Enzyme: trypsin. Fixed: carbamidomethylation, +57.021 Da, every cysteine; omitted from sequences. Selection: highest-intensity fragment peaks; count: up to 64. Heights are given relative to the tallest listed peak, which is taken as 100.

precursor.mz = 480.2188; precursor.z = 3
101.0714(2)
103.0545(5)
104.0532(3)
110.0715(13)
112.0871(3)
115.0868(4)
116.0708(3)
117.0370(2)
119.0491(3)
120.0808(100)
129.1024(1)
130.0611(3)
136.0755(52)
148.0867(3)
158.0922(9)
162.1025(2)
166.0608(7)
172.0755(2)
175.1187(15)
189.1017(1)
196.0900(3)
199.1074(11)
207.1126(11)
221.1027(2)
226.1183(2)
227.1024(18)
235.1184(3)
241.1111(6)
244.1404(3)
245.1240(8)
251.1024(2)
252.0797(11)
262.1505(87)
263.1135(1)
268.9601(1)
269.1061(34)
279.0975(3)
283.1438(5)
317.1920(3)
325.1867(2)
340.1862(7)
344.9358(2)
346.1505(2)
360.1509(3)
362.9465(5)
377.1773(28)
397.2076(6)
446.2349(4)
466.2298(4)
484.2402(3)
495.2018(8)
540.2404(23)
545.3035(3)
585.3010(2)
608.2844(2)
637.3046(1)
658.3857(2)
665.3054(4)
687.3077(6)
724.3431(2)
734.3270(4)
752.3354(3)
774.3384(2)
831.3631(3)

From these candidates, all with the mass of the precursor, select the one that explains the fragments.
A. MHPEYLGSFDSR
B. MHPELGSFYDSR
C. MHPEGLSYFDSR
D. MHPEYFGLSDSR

Candidate B: MHPELGSFYDSR.

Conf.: very strong
Assigned peaks:
104.05: Imm-M
110.07: Imm-H
112.09: Imm-R-NH3
120.08: Imm-F
136.08: Imm-Y
158.09: y1-NH3+
175.12: y1+
199.11: int. PE-CO
227.10: int. PE
235.12: int. HP
241.11: a2+
244.14: y2-H2O+
245.12: y2-NH3+
251.10: int. YD-CO
262.15: y2+
269.11: b2+
279.10: int. YD
340.19: int. PEL
360.15: y3-NH3+
377.18: y3+
397.21: int. PELG
484.24: int. PELGS
495.20: b4+
540.24: y4+
608.28: b5+
665.31: b6+
687.31: y5+
724.34: a7+
734.33: b7-H2O+
752.34: b7+
774.34: y6+
831.36: y7+